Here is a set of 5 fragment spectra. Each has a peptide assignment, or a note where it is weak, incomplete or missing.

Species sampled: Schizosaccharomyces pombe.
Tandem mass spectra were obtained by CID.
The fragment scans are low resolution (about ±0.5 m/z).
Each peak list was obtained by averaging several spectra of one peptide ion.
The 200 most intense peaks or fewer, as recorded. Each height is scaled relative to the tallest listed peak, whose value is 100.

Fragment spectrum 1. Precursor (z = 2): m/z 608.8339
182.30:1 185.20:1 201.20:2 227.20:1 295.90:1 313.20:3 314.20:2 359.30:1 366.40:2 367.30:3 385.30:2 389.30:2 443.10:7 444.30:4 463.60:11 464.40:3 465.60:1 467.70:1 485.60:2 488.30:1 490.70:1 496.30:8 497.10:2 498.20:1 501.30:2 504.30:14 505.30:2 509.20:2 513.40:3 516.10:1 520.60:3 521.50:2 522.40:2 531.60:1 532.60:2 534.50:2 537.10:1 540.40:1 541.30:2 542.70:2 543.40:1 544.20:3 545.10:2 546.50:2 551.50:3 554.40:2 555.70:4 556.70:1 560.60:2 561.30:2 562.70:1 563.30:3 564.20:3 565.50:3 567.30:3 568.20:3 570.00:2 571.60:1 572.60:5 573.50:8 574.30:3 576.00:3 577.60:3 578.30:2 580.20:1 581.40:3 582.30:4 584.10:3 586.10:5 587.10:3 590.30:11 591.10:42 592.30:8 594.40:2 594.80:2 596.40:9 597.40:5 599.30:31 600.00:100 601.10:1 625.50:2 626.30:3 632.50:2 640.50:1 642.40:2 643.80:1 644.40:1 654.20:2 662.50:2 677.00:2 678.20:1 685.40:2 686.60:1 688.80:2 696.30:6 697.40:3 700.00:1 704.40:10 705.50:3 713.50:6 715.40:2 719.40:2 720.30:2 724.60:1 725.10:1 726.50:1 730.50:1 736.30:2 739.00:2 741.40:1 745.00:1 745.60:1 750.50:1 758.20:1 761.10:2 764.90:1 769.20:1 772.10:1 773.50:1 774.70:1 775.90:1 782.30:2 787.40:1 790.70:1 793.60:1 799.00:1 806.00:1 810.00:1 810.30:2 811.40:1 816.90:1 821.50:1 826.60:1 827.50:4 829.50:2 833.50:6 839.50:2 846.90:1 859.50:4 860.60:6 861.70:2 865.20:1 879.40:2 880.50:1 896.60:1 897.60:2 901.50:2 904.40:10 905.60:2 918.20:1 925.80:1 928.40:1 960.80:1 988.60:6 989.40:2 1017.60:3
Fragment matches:
504.30: y4+
591.10: y5+
704.40: y6+
833.50: y7+
904.40: y8+
1017.60: y9+
313.20: b3+
513.40: b5+
626.30: b6+
713.50: b7+
573.50: y5-H2O+
367.30: b4-NH3+
496.30: b5-NH3+
696.30: b7-NH3+
600.00: precursor-H2O++
497.10: b5-NH3+ isotope
505.30: y4+ isotope
697.40: b7-NH3+ isotope
705.50: y6+ isotope
Proposed sequence: QAIAEISPLM(+15.99)K
Posterior probability: 99%
Alternatives: none close
PTMs: oxidation on M10
Molecular formula: C53H93N13O17S
Calculated monoisotopic mass: 1215.6533 Da
Order not shown by the fragments: Q1-A2, P8-K11

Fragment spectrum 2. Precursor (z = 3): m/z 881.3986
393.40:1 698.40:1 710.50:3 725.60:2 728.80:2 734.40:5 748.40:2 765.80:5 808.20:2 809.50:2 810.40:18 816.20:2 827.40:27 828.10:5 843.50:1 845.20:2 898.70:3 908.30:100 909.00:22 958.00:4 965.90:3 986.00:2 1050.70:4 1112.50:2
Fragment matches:
765.80: y13++
816.20: y14++
908.30: y16++
958.00: y17++
1050.70: y19++
827.40: b9+
1112.50: b12+
710.50: b8-H2O+
810.40: b9-NH3+
Proposed sequence: SIEAAANAVPSTPADDENNEEVENR
Posterior probability: 60%
Alternatives: none close

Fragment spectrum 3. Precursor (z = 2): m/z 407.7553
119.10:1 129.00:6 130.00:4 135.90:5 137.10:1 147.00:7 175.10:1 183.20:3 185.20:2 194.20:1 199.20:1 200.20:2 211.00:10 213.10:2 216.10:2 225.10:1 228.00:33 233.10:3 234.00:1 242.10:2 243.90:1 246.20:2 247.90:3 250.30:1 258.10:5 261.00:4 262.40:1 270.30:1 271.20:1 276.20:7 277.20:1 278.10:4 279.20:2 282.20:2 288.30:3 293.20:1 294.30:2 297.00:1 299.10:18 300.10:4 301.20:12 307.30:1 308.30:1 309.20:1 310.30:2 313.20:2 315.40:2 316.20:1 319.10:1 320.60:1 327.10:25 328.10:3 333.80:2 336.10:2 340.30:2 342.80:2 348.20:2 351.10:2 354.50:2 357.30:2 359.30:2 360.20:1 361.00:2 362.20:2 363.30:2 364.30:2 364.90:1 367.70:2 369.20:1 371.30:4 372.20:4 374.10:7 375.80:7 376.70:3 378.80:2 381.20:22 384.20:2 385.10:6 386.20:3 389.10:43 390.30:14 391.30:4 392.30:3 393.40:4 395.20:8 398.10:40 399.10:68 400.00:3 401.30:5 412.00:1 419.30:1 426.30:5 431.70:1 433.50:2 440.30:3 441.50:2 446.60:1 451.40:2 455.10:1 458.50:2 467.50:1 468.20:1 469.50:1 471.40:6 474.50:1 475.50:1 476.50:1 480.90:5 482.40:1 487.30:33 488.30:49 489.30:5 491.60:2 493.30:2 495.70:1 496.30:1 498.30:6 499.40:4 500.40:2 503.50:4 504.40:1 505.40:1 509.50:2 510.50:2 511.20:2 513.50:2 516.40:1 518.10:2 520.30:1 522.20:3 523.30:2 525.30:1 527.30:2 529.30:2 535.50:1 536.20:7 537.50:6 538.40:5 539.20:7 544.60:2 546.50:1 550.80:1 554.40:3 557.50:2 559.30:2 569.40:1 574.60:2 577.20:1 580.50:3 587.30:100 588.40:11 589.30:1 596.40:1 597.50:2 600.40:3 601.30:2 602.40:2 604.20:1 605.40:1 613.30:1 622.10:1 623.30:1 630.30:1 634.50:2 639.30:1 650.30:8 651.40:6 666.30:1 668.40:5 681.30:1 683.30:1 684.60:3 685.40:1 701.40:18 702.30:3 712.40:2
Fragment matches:
147.00: y1+
389.10: y3+
488.30: y4+
587.30: y5+
701.40: y6+
228.00: b2+
327.10: b3+
539.20: b5+
668.40: b6+
129.00: y1-H2O+
258.10: y2-H2O+
211.00: b2-NH3+
522.20: b5-NH3+
650.30: b6-H2O+
299.10: a3+
390.30: y3+ isotope
489.30: y4+ isotope
588.40: y5+ isotope
702.30: y6+ isotope
Proposed sequence: LNVVIEK
Posterior probability: 99%
Alternatives: none close
PTMs: none
Molecular formula: C37H67N9O11
Calculated monoisotopic mass: 813.4960 Da
Order not shown by the fragments: none

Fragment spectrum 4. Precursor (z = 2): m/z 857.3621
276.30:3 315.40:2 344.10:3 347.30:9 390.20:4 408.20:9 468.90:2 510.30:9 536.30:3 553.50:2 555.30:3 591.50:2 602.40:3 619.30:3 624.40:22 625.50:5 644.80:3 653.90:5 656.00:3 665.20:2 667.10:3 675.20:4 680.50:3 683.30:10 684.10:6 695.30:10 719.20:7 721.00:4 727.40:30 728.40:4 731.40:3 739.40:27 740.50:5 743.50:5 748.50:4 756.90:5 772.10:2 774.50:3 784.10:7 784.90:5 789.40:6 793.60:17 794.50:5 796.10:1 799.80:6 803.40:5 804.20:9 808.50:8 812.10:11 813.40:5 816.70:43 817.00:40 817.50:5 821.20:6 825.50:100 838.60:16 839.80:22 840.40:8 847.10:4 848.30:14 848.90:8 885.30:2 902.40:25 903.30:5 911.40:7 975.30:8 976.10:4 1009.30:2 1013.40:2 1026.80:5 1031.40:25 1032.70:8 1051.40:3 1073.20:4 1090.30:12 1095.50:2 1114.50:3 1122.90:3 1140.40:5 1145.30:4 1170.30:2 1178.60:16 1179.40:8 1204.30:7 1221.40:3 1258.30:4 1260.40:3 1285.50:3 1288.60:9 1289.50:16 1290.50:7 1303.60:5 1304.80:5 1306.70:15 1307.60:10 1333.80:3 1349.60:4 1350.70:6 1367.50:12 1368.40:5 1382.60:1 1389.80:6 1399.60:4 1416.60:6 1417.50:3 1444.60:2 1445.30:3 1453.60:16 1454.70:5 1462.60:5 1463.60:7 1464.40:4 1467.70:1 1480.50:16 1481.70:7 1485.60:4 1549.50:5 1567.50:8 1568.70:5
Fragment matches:
347.30: y3+
510.30: y4+
624.40: y5+
739.40: y6+
902.40: y7+
1031.40: y8+
1178.60: y9+
1306.70: y10+
1453.60: y11+
727.40: y11++
408.20: b3+
536.30: b4+
683.30: b5+
975.30: b7+
1090.30: b8+
1367.50: b10+
1480.50: b11+
1567.50: b12+
1013.40: y8-H2O+
1288.60: y10-H2O+
1289.50: y10-NH3+
390.20: b3-H2O+
665.20: b5-H2O+
1349.60: b10-H2O+
1462.60: b11-H2O+
1463.60: b11-NH3+
848.30: precursor-H2O++
625.50: y5+ isotope
740.50: y6+ isotope
903.30: y7+ isotope
1179.40: y9+ isotope
1290.50: y10-NH3+ isotope
1307.60: y10+ isotope
1368.40: b10+ isotope
1454.70: y11+ isotope
1464.40: b11-NH3+ isotope
1481.70: b11+ isotope
1568.70: b12+ isotope
Proposed sequence: M(+15.99)LM(+15.99)QM(+15.99)EYDNYLSK
Posterior probability: 99%
Alternatives: none close
PTMs: oxidation on M1, oxidation on M3 and oxidation on M5
Molecular formula: C72H112N16O26S3
Calculated monoisotopic mass: 1712.7096 Da
Order not shown by the fragments: M1-L2

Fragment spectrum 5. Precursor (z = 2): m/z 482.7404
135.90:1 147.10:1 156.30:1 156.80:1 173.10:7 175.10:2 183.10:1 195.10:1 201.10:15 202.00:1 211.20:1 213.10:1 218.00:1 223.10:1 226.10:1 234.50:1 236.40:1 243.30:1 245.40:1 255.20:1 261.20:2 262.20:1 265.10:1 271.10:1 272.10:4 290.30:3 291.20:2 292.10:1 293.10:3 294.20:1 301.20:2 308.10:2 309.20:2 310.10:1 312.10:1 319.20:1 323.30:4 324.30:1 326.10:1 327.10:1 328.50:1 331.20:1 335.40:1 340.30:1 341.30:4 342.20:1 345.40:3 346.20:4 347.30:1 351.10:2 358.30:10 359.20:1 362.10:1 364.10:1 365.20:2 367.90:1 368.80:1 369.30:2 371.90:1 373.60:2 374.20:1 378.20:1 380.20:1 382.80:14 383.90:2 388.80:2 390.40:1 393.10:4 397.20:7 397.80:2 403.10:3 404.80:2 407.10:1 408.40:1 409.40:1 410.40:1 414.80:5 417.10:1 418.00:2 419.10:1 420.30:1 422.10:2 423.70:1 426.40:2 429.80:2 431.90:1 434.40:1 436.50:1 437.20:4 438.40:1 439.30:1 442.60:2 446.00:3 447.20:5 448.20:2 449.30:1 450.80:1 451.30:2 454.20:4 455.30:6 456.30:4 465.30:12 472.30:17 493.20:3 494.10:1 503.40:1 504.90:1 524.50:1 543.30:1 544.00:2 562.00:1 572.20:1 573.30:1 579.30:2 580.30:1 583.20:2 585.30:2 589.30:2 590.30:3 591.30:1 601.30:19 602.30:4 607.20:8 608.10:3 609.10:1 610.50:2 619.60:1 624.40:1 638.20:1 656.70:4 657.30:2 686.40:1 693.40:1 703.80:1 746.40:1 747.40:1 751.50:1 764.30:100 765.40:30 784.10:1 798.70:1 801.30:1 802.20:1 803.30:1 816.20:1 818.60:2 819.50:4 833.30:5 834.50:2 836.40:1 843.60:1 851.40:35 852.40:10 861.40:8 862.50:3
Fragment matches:
261.20: y2+
358.30: y3+
472.30: y4+
601.30: y5+
764.30: y6+
382.80: y6++
851.40: y7+
201.10: b2+
493.20: b4+
607.20: b5+
454.20: y4-H2O+
455.30: y4-NH3+
833.30: y7-H2O+
346.20: b3-H2O+
589.30: b5-H2O+
590.30: b5-NH3+
173.10: a2+
465.30: a4+
359.20: y3+ isotope
591.30: b5-NH3+ isotope
602.30: y5+ isotope
608.10: b5+ isotope
765.40: y6+ isotope
852.40: y7+ isotope
Proposed sequence: ISYENPNK
Posterior probability: 99%
Alternatives: none close
PTMs: none
Molecular formula: C42H65N11O15
Calculated monoisotopic mass: 963.4662 Da
Order not shown by the fragments: N7-K8